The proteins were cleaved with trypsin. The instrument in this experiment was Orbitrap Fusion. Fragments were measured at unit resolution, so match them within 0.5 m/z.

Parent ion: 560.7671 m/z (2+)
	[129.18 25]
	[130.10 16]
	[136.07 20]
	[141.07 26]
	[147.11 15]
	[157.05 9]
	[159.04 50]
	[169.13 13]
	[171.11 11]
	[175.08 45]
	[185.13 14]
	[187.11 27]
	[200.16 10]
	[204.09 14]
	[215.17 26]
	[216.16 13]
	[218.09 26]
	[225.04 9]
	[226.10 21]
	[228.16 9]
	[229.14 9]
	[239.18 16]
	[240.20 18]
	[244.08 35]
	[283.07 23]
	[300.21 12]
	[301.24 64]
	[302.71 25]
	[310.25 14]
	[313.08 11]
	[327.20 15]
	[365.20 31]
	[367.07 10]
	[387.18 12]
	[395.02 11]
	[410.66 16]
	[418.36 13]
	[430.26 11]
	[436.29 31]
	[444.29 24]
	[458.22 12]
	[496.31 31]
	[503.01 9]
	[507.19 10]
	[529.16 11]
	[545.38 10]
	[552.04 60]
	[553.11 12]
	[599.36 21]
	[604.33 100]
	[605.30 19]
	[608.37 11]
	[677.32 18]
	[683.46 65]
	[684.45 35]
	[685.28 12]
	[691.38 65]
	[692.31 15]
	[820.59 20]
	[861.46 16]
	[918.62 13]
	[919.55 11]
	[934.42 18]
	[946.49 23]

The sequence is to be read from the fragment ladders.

Precursor: m/z 560.7671; charge: 2+; neutral mass: 1119.520 Da.

y series, read from the C-terminus, starting from water plus a proton (19.018):
y1 147.11: +128.09 = K/Q
y2 218.09: +70.98 = A
y3 365.20: +147.11 = F
y4 436.29: +71.09 = A
y5 507.19: +70.90 = A
y6 604.33: +97.14 = P
y7 691.38: +87.05 = S
y9 934.42: +243.04 = tentatively D + K/Q, or E + N, or G + W, or R + S, order unknown
Between the last y ion and the whole peptide (MH+): 186.11 = tentatively W, or A + D, or E + G, or S + V, order unknown

b ladder as read from the N-terminus, with a proton (1.007) as the base:
b ion 187.11: +186.10 = tentatively W, or A + D, or E + G, or S + V, order unknown
b ion 301.24: +114.13 = N
b ion 430.26: +129.02 = E

Reading, N- to C-terminus: [gap 186.10]NESPAAFA(K/Q) (unresolved stretches are given as masses).

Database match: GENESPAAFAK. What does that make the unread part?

Gap 186.10 -> GE (186.064)
Whole peptide: calculated 1119.520 Da, measured 1119.520.

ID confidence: high
Assignments:
ion	m/z
y1	147.11
y2	218.09
y3	365.20
y4	436.29
y5	507.19
y6	604.33
y6^2+	302.71
y7	691.38
y9	934.42
b2	187.11
b3	301.24
b4	430.26
y2-H2O	200.16
b2-H2O	169.13
b3-H2O	283.07
a2	159.04
a10	946.49
precursor-H2O^2+	552.04
y6 iso1	605.30
y7 iso1	692.31